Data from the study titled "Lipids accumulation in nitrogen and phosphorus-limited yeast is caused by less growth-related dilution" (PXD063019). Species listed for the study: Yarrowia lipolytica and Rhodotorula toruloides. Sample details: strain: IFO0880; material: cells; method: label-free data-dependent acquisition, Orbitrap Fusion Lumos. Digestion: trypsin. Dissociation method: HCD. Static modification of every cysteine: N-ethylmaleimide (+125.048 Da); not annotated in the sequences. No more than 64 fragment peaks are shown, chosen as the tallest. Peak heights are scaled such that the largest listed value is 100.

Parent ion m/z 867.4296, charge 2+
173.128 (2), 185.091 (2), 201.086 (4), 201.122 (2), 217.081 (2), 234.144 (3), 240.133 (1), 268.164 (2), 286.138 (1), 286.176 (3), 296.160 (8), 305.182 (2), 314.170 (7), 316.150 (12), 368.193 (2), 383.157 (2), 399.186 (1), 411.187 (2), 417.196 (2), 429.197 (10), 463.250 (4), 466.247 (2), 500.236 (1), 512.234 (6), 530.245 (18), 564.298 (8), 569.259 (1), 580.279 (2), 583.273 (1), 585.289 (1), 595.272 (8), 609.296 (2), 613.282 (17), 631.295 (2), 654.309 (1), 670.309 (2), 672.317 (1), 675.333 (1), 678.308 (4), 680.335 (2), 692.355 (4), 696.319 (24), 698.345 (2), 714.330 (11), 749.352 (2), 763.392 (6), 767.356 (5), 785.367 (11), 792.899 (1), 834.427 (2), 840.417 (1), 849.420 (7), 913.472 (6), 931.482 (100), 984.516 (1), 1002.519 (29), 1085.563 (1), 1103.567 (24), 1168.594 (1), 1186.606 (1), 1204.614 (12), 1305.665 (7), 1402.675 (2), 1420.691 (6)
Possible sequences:
1. (+42.01)-ASLDTTTAPAAQTGTASK, confident
Molecular formula: C71H120N20O30; Error: -1.9 ppm; Intensity explained: 81%; Bond coverage: 14 of 17; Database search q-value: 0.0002; Organism: Rhodotorula toruloides; Precursor neutral mass: 1732.845 Da; Order taken from the database: A1-S2, G14-T15, S17-K18
Peak identities: y2 (234.144), y3 (305.182), y5 (463.250), y6 (564.298), y7 (692.355), y8 (763.392), y9 (834.427), y10 (931.482), y10^2 (466.247), y11 (1002.519), y12 (1103.567), y13 (1204.614), y14 (1305.665), y15 (1420.691), b2 (201.086), b3 (314.170), b4 (429.197), b5 (530.245), b6 (631.295), y7-NH3 (675.333), y10-H2O (913.472), y11-H2O (984.516), y12-H2O (1085.563), y13-H2O (1186.606), y15-H2O (1402.675), b3-H2O (296.160), b4-H2O (411.187), b5-H2O (512.234), b6-H2O (613.282), b7-H2O (714.330), b8-H2O (785.367), a3 (286.176), int. SL-CO (173.128), int. SL (201.122), int. DT (217.081), int. APA (240.133), int. SLD (316.150), int. PAAQ (368.193), int. SLDT (417.196)